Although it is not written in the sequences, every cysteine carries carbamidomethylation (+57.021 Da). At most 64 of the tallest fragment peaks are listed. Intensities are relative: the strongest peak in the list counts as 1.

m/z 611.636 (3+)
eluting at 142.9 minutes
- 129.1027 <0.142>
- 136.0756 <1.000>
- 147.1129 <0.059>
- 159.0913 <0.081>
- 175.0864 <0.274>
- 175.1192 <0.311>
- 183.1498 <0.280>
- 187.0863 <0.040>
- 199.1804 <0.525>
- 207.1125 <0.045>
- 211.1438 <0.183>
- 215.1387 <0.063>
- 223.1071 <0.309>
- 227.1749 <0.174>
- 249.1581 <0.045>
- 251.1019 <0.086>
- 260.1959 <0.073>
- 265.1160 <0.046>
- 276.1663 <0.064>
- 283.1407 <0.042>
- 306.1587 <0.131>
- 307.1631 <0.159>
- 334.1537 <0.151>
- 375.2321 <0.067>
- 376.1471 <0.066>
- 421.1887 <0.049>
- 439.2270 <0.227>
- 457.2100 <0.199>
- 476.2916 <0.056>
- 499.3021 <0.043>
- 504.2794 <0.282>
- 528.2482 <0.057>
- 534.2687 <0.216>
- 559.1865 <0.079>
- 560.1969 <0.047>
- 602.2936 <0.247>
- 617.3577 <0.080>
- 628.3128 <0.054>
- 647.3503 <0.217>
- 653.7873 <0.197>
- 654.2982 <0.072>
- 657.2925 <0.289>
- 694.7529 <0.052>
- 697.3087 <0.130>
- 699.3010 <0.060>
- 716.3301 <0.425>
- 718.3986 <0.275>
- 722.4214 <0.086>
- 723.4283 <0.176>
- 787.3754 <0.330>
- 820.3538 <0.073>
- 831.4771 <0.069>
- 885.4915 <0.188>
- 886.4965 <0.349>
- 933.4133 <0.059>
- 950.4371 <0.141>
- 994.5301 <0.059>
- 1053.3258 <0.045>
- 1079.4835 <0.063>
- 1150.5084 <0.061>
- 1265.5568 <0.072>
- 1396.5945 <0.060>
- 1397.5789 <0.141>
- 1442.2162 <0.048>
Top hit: LIPLMDAEYANYYTR (99%)
PTMs: none
Formula: C84H125N19O25S
Explained intensity: 45%
Neutral mass: 1831.886 Da
Order not fixed by the main ion series: P3-L4
Annotated peaks:
ion	m/z
immonium Y	136.0756
y1	175.1192
a2	199.1804
b2	227.1749
y2	276.1663
y3	439.2270
internal PLMD	457.2100
internal PLMDA	528.2482
y4	602.2936
internal PLMDAE	657.2925
y5-NH3	699.3010
y5	716.3301
y6	787.3754
y7-NH3	933.4133
y7	950.4371
y8	1079.4835
y9	1150.5084
y10	1265.5568
y11	1396.5945

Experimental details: Derived from Homo sapiens. Sample conditions: strain: LoVo. Fragmentation type: HCD.